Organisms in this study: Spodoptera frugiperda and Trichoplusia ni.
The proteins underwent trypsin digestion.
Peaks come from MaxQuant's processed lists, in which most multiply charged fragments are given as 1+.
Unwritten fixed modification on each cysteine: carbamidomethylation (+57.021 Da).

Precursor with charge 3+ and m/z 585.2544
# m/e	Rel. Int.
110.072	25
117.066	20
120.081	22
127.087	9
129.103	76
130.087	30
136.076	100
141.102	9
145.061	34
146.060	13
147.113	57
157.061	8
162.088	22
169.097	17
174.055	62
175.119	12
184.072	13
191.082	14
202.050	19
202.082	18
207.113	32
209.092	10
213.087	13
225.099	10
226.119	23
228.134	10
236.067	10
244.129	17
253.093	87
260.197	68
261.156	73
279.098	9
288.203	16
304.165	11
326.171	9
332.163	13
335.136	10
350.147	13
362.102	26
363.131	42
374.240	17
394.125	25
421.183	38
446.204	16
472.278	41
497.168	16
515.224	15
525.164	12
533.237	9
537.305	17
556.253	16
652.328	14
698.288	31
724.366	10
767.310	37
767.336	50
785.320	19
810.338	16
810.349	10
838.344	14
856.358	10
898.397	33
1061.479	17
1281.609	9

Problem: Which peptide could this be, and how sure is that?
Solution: DHPAYNSAMDDYINK
Confidence: 0.99

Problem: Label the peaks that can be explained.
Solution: 147.113 y1, 261.156 y2, 374.240 y3, 537.305 y4, 652.328 y5, 898.397 y7, 253.093 b2, 350.147 b3, 421.183 b4, 698.288 b6, 785.320 b7, 856.358 b8, 129.103 y1-18, 130.087 y1-17, 244.129 y2-17, 767.310 b7-18, 838.344 b8-18, 225.099 a2, 141.102 internal PA-28, 169.097 internal PA, 184.072 internal NS-18, 202.082 internal NS, 228.134 internal IN, 279.098 internal DY, 332.163 internal PAY, 362.102 internal MDD, 394.125 internal DDY, 446.204 internal PAYN, 525.164 internal MDDY, 533.237 internal PAYNS, 110.072 Imm-H, 136.076 Imm-Y

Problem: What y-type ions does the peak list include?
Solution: y1, y2, y3, y4, y5 and y7.

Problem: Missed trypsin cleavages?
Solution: Zero missed sites.

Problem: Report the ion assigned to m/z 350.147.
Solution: Ion b3 is the peak at m/z 350.147: the first 3 residues (DHP), charge 1+.

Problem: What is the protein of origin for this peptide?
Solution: Alpha-2-macroglobulin receptor-associated protein isoform X1 (LOC118269690, A0A9R0D5F7, Spodoptera frugiperda), residues 126 to 140; it is shared, with other genes numbering 1.